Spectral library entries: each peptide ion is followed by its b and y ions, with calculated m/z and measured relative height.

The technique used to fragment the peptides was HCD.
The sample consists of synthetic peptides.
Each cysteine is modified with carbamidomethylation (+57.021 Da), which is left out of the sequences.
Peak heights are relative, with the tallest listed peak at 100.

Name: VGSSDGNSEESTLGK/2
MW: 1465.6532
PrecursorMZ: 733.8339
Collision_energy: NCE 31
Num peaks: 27
147.113 17 y1
157.097 56 b2
204.134 100 y2
244.129 34 b3
317.218 42 y3
331.161 6 b4
418.266 32 y4
446.188 22 b5
503.210 2 b6
505.298 47 y5
612.273 11 y12^2+
617.253 5 b7
634.341 40 y6
655.789 15 y13^2+
684.300 15 y14^2+
704.285 4 b8
763.383 41 y7
850.415 78 y8
962.370 3 b10
964.458 30 y9
1021.480 86 y10
1136.507 53 y11
1150.449 3 b12
1223.539 35 y12
1263.534 3 b13
1310.571 17 y13
1367.592 27 y14

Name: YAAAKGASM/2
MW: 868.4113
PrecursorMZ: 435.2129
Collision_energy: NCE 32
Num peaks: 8
150.058 38 y1
235.108 72 b2
237.090 19 y2
306.145 13 b3
493.244 73 y5
564.281 42 y6
635.318 100 y7
706.355 64 y8

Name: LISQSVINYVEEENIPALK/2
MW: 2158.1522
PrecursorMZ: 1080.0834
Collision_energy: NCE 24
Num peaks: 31
147.113 4 y1
227.175 10 b2
260.197 4 y2
314.207 2 b3
331.234 4 y3
428.287 100 y4
442.266 5 b4
529.298 7 b5
541.371 5 y5
628.366 19 b6
655.414 6 y6
741.451 7 b7
784.456 8 y7
855.493 5 b8
859.454 1 y15^2+
913.499 8 y8
923.483 2 y16^2+
966.999 3 y17^2+
1018.557 7 b9
1042.542 22 y9
1117.625 3 b10
1141.610 19 y10
1246.668 2 b11
1304.673 14 y11
1375.710 2 b12
1418.716 26 y12
1531.800 24 y13
1618.796 2 b14
1630.869 6 y14
1717.901 4 y15
1731.880 5 b15

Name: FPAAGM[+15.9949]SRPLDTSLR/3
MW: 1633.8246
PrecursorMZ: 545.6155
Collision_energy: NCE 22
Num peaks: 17
175.119 2 y1
245.128 22 b2
316.166 7 b3
387.203 5 b4
401.227 1 y7^2+
417.700 3 b8^2+
444.224 1 b5
476.283 6 y4
479.277 1 y8^2+
522.793 3 y9^2+
580.282 5 b11^2+
624.822 29 y11^2+
660.340 34 y12^2+
674.322 2 b13^2+
695.859 100 y13^2+
744.385 25 y14^2+
801.446 2 y7

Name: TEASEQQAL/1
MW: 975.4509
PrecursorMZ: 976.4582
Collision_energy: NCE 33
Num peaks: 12
132.102 17 y1
203.139 30 y2
231.098 100 b2
302.135 95 b3
331.198 19 y3
389.167 44 b4
459.256 16 y4
518.209 44 b5
588.299 3 y5
646.268 48 b6
774.326 36 b7
845.364 28 b8

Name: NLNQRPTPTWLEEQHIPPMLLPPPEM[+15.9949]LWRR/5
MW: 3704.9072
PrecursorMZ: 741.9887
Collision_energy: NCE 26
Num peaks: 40
175.119 11 y1
228.134 23 b2
342.177 3 b3
367.527 3 y8^3+
389.213 2 y5^2+
399.878 25 y9^3+
412.722 5 b7^2+
502.261 3 y7^2+
511.773 7 b9^2+
550.787 13 y8^2+
551.299 15 y13^3+
583.649 100 y14^3+
599.313 97 y9^2+
604.812 6 b10^2+
615.639 6 b15^3+
621.344 5 y15^3+
626.337 5 b5
653.334 9 b16^3+
655.856 18 y10^2+
661.354 6 b11^2+
685.685 4 b17^3+
709.717 3 y17^3+
712.398 15 y11^2+
777.918 3 y12^2+
790.397 4 b13^2+
795.745 10 y19^3+
799.411 3 b20^3+
824.437 11 b7
826.444 14 y13^2+
833.440 13 y20^3+
874.971 84 y14^2+
895.466 9 y21^3+
922.956 15 b15^2+
931.513 6 y15^2+
961.500 4 y23^3+
979.498 24 b16^2+
1022.538 6 b9
1027.533 5 y25^3+
1142.071 6 b19^2+
1198.613 9 b20^2+